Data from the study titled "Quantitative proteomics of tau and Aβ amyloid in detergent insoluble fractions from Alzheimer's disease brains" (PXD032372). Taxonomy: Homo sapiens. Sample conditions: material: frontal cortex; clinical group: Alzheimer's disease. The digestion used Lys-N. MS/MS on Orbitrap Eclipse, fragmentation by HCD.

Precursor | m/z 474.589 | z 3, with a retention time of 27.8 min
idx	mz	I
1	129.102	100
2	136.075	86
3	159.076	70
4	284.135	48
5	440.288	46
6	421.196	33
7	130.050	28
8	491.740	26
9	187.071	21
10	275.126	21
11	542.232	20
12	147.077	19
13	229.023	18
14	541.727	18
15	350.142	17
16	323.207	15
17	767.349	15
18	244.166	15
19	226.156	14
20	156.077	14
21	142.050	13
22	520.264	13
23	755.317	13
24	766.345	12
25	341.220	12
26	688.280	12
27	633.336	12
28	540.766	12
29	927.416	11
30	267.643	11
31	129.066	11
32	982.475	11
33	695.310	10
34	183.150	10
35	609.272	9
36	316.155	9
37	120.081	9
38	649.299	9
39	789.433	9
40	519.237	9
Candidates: {"KVGQGYPHDPPKV": "60%", "another sequence or form": "40%"}
Measured neutral mass: 1420.745 Da
Assigned peaks:
  136.08 imm Y
  323.21 int(PPK)
  440.29 y4
  491.74 b9^2
  633.34 b6
  789.43 y7
  982.48 b9